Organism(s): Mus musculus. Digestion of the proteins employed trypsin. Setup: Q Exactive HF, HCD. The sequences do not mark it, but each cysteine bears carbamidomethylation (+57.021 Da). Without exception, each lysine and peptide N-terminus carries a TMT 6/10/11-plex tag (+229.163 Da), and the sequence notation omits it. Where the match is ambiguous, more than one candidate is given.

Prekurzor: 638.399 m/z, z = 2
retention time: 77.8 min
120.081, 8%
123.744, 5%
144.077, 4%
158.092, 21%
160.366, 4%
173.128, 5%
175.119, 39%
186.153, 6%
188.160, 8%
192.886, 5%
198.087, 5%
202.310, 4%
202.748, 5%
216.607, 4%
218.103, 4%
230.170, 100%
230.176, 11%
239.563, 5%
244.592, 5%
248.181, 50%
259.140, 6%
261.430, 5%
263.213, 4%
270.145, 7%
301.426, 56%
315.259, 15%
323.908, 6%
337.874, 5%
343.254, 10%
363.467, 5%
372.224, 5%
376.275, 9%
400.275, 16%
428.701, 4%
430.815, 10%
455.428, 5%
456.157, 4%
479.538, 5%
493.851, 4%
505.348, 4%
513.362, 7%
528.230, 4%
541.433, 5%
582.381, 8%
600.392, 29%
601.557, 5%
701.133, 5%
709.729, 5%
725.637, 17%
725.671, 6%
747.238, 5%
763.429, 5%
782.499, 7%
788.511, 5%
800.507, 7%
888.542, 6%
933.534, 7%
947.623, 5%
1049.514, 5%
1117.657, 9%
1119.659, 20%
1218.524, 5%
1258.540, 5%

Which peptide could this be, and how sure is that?
IGISLSSLTR, 99%

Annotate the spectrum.
175.12 [y1], 763.43 [y7], 933.53 [y9], 343.25 [b1], 400.28 [b2], 513.36 [b3], 600.39 [b4], 800.51 [b6], 158.09 [y1-NH3], 259.14 [y2-NH3], 372.22 [y3-NH3], 582.38 [b4-H2O], 782.50 [b6-H2O], 315.26 [a1], 230.17 [tag ion]

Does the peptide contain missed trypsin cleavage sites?
No missed cleavages.

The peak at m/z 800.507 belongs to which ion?
What appears at m/z 800.507 is b6, namely the first 6 residues (IGISLS), charge 1+.

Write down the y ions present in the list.
y1, y7 and y9.

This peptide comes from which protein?
Protein phosphatase 1E (Ppm1e, Q80TL0), residues 695 to 704.